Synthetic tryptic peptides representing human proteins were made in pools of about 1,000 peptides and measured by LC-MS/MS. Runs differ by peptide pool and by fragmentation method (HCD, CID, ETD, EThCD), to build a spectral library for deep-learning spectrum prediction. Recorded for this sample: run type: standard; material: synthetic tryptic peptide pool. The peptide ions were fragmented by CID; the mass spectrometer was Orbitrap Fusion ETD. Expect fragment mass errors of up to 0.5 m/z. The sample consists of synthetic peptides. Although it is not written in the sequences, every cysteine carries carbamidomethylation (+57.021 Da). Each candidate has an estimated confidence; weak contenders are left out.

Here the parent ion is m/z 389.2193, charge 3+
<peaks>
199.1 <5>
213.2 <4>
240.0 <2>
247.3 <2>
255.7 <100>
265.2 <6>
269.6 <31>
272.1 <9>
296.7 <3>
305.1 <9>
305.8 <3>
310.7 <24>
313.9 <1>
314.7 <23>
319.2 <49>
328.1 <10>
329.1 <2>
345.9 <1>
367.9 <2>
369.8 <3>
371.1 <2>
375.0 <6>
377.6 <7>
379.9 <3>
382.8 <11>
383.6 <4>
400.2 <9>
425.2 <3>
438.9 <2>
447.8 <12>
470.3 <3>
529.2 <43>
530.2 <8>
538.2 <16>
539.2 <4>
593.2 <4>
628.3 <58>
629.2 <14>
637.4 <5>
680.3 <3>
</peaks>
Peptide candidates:
1. GRNPLVEQPR 99%
Mods: none
Backbone bonds with an ion: 6 of 9
Measured neutral mass: 1164.636 Da
Order taken from the database: G1-N3, P9-R10
Marked peaks:
<peaks>
199.1 <5> [?]
213.2 <4> [b4++]
240.0 <2> [?]
247.3 <2> [?]
255.7 <100> [?]
265.2 <6> [y4++]
269.6 <31> [b5++]
272.1 <9> [y2]
296.7 <3> [?]
305.1 <9> [?]
305.8 <3> [?]
310.7 <24> [?]
313.9 <1> [?]
314.7 <23> [y5++]
319.2 <49> [b6++]
328.1 <10> [b3]
329.1 <2> [?]
345.9 <1> [?]
367.9 <2> [?]
369.8 <3> [?]
371.1 <2> [?]
375.0 <6> [?]
377.6 <7> [?]
379.9 <3> [?]
382.8 <11> [?]
383.6 <4> [?]
400.2 <9> [y3]
425.2 <3> [b4]
438.9 <2> [?]
447.8 <12> [b8++]
470.3 <3> [?]
529.2 <43> [y4]
530.2 <8> [y4 iso1]
538.2 <16> [b5]
539.2 <4> [b5 iso1]
593.2 <4> [?]
628.3 <58> [y5]
629.2 <14> [y5 iso1]
637.4 <5> [b6]
680.3 <3> [?]
</peaks>